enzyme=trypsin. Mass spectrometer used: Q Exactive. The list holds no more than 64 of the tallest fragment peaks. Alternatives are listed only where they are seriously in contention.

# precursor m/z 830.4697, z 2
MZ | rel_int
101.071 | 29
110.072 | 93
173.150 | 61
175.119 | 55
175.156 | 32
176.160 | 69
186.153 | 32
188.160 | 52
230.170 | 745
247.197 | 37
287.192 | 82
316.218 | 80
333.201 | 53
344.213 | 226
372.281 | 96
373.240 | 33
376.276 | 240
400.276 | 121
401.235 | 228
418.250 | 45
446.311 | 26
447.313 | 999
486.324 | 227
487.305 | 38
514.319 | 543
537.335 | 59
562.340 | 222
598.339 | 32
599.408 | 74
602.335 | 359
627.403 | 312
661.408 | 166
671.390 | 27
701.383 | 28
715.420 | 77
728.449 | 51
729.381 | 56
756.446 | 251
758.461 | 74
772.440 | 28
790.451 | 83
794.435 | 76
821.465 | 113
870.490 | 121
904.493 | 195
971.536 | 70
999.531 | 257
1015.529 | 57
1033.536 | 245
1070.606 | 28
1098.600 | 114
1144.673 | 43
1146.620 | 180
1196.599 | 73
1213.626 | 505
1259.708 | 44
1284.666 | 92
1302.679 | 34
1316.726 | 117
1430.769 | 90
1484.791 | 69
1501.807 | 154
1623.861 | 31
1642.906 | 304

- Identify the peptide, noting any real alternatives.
    (tmt)-NGLIENEVDAK(tmt)	near certain

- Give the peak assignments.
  [(376.276, "y(1) +K(tmt)"), (447.313, "y(2) +A"), (562.340, "y(3) +D"), (661.408, "y(4) +V"), (790.451, "y(5) +E"), (904.493, "y(6) +N"), (1033.536, "y(7) +E"), (1146.620, "y(8) +I"), (1259.708, "y(9) +L"), (1316.726, "y(10) +G"), (344.213, "b(1) +(tmt)-N"), (401.235, "b(2) +G"), (514.319, "b(3) +L"), (627.403, "b(4) +I"), (756.446, "b(5) +E"), (870.490, "b(6) +N"), (999.531, "b(7) +E"), (1098.600, "b(8) +V"), (1213.626, "b(9) +D"), (1284.666, "b(10) +A"), (772.440, "y(5)-H2O"), (1015.529, "y(7)-H2O"), (1196.599, "b(9)-NH3"), (316.218, "a(1)"), (373.240, "a(2)"), (486.324, "a(3)"), (599.408, "a(4)"), (728.449, "a(5)"), (971.536, "a(7)"), (1070.606, "a(8)"), (821.465, "p-H2O++"), (230.170, "tag ion")]

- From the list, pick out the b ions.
  b1, b2, b3, b4, b5, b6, b7, b8, b9 and b10.

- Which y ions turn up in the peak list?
  y1, y2, y3, y4, y5, y6, y7, y8, y9 and y10.

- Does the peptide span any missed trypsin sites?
  No missed cleavages.